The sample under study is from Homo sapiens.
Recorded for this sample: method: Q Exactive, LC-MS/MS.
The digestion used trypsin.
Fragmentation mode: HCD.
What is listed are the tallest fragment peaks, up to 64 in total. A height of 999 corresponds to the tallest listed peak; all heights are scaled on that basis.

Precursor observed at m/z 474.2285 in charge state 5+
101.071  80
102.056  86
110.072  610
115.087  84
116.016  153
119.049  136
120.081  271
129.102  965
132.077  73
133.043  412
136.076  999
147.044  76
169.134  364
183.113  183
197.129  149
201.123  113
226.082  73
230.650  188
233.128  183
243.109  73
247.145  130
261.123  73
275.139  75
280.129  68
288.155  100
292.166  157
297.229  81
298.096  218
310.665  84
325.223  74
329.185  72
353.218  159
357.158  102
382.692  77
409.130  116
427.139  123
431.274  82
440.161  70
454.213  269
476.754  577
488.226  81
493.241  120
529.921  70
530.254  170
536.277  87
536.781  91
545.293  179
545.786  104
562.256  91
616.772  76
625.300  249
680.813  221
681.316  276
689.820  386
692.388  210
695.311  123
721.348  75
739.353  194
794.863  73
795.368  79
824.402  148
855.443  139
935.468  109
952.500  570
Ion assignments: 431.274 [y3 +QRK], 692.388 [y5 +FN], 855.443 [y6 +Y], 952.500 [y7 +P], 476.754 [y7²⁺], 625.300 [y9²⁺ +C(cam)H], 689.820 [y10²⁺ +E], 739.353 [y11²⁺ +V], 493.241 [y11³⁺], 292.166 [b2 +YK], 129.102 [y1-H2O], 935.468 [y7-NH3], 680.813 [y10-H2O²⁺], 681.316 [y10-NH3²⁺], 794.863 [y12-NH3²⁺], 275.139 [b2-NH3], 169.134 [int. PV-CO], 197.129 [int. PV], 233.128 [int. PY-CO], 243.109 [int. NQ], 261.123 [int. PY], 298.096 [int. C(cam)H], 325.223 [int. KPV], 357.158 [int. PVC(cam)], 409.130 [int. EC(cam)H-H2O], 427.139 [int. EC(cam)H], 101.071 [imm(Q)], 102.056 [imm(E)], 110.072 [imm(H)], 120.081 [imm(F)], 133.043 [imm(C(cam))], 136.076 [imm(Y)], 795.368 [y12-NH3²⁺ iso1]
ID: YKPVC(cam)NQVEC(cam)HPYFNQRK
ID confidence: very high
Modified residues: carbamidomethylation on C5 and carbamidomethylation on C10; Calculated monoisotopic mass: 2366.1048 Da; Error: +0.5 ppm; Order not fixed by the main ion series: Y1-K2, P3-Q7, C10-H11, F14-N15, Q16-K18